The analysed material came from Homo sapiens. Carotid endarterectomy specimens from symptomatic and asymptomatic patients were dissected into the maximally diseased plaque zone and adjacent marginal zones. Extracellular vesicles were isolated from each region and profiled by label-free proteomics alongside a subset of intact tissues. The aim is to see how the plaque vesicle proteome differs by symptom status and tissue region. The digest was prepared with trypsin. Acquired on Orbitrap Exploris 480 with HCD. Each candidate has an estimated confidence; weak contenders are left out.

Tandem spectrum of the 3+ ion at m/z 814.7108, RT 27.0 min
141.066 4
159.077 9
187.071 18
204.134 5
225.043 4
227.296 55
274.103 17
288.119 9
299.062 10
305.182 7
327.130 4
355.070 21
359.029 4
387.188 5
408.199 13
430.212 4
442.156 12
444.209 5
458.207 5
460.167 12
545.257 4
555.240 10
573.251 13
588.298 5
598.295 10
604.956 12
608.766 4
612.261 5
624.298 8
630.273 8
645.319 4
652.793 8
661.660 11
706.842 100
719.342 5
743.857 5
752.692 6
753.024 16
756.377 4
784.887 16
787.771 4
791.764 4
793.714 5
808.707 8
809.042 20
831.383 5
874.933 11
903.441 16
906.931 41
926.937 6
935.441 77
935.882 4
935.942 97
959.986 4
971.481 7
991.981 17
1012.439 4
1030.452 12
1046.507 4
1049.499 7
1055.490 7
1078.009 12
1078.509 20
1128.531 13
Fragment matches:
159.077: a(2)
187.071: b(2)
204.134: y(2)
274.103: TGD internal
288.119: b(3)
305.182: y(3)
327.130: b(4)-H2O
387.188: TGDL internal
408.199: y(9) 2+
442.156: b(5)-H2O
460.167: b(5)
545.257: a(6)
555.240: b(6)-H2O
573.251: b(6)
588.298: y(6)
598.295: P(ox)GRDGV internal
612.261: b(7)-H2O
630.273: b(7)
645.319: y(7)
706.842: y(15) 2+
752.692: y(24) 3+
756.377: y(16) 2+
784.887: y(17) 2+
808.707: parent-H2O 3+
809.042: parent-NH3 3+
874.933: y(19)-CH4SO 2+
903.441: y(20)-CH4SO 2+
906.931: y(19) 2+
926.937: y(20)-NH3 2+
935.441: y(20) 2+
935.942: y(20) 2+ iso1
959.986: y(21)-CH4SO 2+
971.481: y(11)
991.981: y(21) 2+
1012.439: b(11)-H2O
1030.452: b(11)
1049.499: y(22) 2+
1078.009: y(23) 2+
1078.509: y(23) 2+ iso1
1128.531: y(24) 2+
Ranking:
1) GETGDLGPM(ox)GVP(ox)GRDGVP(ox)GGPGETGK (about even)
2) GETGDLGP(ox)MGVP(ox)GRDGVP(ox)GGPGETGK (less likely)
Same sequence; the site is what is uncertain.
Observed mass: 2441.111 Da